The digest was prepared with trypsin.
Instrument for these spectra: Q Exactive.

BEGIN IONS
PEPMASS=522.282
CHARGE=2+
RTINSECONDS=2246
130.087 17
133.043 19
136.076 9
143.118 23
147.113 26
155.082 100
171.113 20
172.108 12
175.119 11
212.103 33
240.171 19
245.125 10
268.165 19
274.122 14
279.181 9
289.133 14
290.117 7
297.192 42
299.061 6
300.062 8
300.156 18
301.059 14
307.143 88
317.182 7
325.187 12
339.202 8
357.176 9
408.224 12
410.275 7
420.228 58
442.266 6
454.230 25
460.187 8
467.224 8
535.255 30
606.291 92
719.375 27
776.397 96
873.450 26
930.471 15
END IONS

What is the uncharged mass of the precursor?
(m/z − 1.00728) × 2 = 1042.549 Da.

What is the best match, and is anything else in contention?
LGPGIADLC(+57.02)K (99%)

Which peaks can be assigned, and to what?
[(147.113, "y1+ +K"), (307.143, "y2+ +C(+57.02)"), (420.228, "y3+ +L"), (535.255, "y4+ +D"), (606.291, "y5+ +A"), (719.375, "y6+ +I"), (776.397, "y7+ +G"), (873.450, "y8+ +P"), (930.471, "y9+ +G"), (171.113, "b2+ +LG"), (268.165, "b3+ +P"), (325.187, "b4+ +G"), (130.087, "y1-NH3+"), (289.133, "y2-H2O+"), (290.117, "y2-NH3+"), (143.118, "a2+"), (240.171, "a3+"), (297.192, "a4+"), (155.082, "internal-GP"), (212.103, "internal-GPG"), (274.122, "internal-LC(+57.02)"), (300.156, "internal-IAD"), (339.202, "internal-PGIA"), (357.176, "internal-GIAD"), (454.230, "internal-PGIAD"), (460.187, "internal-ADLC(+57.02)"), (133.043, "imm(C(cam))")]

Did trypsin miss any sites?
No, none.

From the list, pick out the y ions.
y1, y2, y3, y4, y5, y6, y7, y8 and y9.